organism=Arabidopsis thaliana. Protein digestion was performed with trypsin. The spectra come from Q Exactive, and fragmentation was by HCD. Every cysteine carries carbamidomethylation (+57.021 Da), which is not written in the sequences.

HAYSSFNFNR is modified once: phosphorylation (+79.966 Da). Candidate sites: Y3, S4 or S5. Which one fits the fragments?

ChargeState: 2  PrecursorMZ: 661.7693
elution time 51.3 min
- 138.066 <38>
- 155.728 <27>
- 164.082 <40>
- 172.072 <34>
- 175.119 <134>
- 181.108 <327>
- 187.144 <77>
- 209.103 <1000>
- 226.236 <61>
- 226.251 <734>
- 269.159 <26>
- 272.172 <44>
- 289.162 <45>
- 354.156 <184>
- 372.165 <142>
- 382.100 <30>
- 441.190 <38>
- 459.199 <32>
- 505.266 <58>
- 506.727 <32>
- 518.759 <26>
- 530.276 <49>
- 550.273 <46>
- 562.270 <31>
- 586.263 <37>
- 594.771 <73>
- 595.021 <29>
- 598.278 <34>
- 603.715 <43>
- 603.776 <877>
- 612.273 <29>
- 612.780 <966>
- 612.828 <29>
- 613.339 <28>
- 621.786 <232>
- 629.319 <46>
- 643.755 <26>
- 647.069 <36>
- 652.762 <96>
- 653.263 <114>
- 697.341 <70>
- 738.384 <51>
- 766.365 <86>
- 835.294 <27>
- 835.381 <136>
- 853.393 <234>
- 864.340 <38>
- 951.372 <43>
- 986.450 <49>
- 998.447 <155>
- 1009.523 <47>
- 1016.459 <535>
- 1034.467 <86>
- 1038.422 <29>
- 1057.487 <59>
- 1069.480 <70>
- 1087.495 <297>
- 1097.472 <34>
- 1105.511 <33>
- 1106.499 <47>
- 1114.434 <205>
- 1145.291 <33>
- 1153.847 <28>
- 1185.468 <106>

Ion(s) b(4) at 459.199 and y(6) at 864.340: match for S5, no match for S4. It is S5, and not Y3, that fits b(3) at 372.165, y(6) at 864.340 and y(7) at 951.372. The modification lies on S5, hence HAYSS(ph)FNFNR.

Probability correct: 99%
What each peak is:
175.119  y(1)
289.162  y(2)
550.273  y(4)
697.341  y(5)
864.340  y(6)
951.372  y(7)
1114.434  y(8)
1185.468  y(9)
209.103  b(2)
372.165  b(3)
459.199  b(4)
766.365  y(6)-H3PO4
853.393  y(7)-H3PO4
1016.459  y(8)-H3PO4
1087.495  y(9)-H3PO4
354.156  b(3)-H2O
441.190  b(4)-H2O
181.108  a(2)
612.780  precursor-H3PO4 2+
652.762  precursor-H2O 2+
653.263  precursor-H2O 2+ 13C